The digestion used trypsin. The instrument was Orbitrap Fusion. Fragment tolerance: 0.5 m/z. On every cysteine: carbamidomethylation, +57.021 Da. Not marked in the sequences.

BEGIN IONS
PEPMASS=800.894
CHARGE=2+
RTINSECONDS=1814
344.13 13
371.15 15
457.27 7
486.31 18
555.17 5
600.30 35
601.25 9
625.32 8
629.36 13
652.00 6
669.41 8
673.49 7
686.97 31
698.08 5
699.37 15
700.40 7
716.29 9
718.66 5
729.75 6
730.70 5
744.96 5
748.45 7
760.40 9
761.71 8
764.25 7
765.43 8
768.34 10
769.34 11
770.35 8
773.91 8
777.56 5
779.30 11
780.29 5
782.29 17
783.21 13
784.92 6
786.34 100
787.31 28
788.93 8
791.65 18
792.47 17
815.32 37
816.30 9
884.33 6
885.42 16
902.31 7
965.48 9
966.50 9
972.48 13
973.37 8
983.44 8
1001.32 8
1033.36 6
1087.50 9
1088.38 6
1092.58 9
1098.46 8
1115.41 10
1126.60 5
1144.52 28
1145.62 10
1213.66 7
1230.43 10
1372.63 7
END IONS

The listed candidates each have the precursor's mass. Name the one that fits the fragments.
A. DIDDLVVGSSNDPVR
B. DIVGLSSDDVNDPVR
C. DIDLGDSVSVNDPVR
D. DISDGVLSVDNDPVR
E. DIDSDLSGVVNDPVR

Selected: C, DIDLGDSVSVNDPVR.

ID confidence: 99%
Annotated peaks:
- b3, 344.13
- y3, 371.15
- b4, 457.27
- y4, 486.31
- y5, 600.30
- b6 or y12^2, 629.36
- y13^2, 686.97
- y6, 699.37
- y6 iso1, 700.40
- b7, 716.29
- y7-H2O, 768.34
- y7-NH3, 769.34
- y7, 786.34
- y7 iso1, 787.31
- b8, 815.32
- b8 iso1, 816.30
- b9-H2O, 884.33
- y8, 885.42
- b9, 902.31
- y9, 972.48
- y9 iso1, 973.37
- b10-H2O, 983.44
- b10, 1001.32
- y10, 1087.50
- y10 iso1, 1088.38
- b11-NH3, 1098.46
- b11, 1115.41
- y11-H2O, 1126.60
- y11, 1144.52
- y11 iso1, 1145.62
- b12, 1230.43
- y13, 1372.63